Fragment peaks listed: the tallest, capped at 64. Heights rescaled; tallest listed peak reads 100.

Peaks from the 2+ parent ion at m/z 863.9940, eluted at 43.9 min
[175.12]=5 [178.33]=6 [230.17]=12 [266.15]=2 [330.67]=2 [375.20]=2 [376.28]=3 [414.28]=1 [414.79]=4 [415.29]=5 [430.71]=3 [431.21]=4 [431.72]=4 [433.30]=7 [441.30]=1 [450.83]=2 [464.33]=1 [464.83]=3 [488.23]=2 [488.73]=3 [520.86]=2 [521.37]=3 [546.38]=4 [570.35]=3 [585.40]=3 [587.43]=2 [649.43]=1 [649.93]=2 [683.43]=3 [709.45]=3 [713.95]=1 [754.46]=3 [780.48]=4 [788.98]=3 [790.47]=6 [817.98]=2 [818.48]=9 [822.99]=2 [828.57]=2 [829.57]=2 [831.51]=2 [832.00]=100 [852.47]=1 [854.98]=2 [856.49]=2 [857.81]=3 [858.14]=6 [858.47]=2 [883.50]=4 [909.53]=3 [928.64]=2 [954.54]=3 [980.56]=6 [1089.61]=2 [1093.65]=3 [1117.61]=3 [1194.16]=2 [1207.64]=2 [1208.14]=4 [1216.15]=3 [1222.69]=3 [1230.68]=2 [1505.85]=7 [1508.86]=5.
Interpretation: M(+15.99)K(+229.16)EIAEAYLGK(+229.16) - 90%
Mods: oxidation on M1, a TMT 6/10/11-plex tag on K2 and a TMT 6/10/11-plex tag on K11
Monoisotopic mass: 1725.9741 Da
Mass error: -0.4 ppm
Intensity explained: 60%
Cleavages seen: 10 of 10
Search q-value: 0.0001
Protein: Heat shock cognate 71 kDa protein (HSPA8, P11142)
Species: Homo sapiens
Measured neutral mass: 1725.973 Da
Fragment matches:
[175.12]=5(n/a) [178.33]=6(n/a) [230.17]=12(intact tag) [266.15]=2(n/a) [330.67]=2(n/a) [375.20]=2(n/a) [376.28]=3(y1) [414.28]=1(n/a) [414.79]=4(n/a) [415.29]=5(y2-H2O) [430.71]=3(n/a) [431.21]=4(n/a) [431.72]=4(n/a) [433.30]=7(y2) [441.30]=1(b2-CH4SO) [450.83]=2(n/a) [464.33]=1(n/a) [464.83]=3(n/a) [488.23]=2(n/a) [488.73]=3(n/a) [520.86]=2(n/a) [521.37]=3(n/a) [546.38]=4(y3) [570.35]=3(b3-CH4SO) [585.40]=3(n/a) [587.43]=2(n/a) [649.43]=1(n/a) [649.93]=2(n/a) [683.43]=3(b4-CH4SO) [709.45]=3(y4) [713.95]=1(n/a) [754.46]=3(b5-CH4SO) [780.48]=4(y5) [788.98]=3(n/a) [790.47]=6(y10(2+)) [817.98]=2(n/a) [818.48]=9(n/a) [822.99]=2(n/a) [828.57]=2(n/a) [829.57]=2(n/a) [831.51]=2(n/a) [832.00]=100(prec-CH4SO(2+)) [852.47]=1(n/a) [854.98]=2(prec-H2O(2+)) [856.49]=2(n/a) [857.81]=3(n/a) [858.14]=6(n/a) [858.47]=2(n/a) [883.50]=4(b6-CH4SO) [909.53]=3(y6) [928.64]=2(n/a) [954.54]=3(b7-CH4SO) [980.56]=6(y7) [1089.61]=2(n/a) [1093.65]=3(y8) [1117.61]=3(b8-CH4SO) [1194.16]=2(n/a) [1207.64]=2(n/a) [1208.14]=4(n/a) [1216.15]=3(n/a) [1222.69]=3(y9) [1230.68]=2(n/a) [1505.85]=7(n/a) [1508.86]=5(n/a).

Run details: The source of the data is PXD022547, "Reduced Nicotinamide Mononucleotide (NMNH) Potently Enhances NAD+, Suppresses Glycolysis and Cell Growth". The analysed material came from Homo sapiens. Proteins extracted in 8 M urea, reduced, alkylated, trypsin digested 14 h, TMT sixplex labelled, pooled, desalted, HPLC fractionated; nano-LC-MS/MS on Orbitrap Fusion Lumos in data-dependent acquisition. The sample: material: cultured cells. Proteins were cut into peptides with trypsin. Acquired on Orbitrap Fusion Lumos with HCD.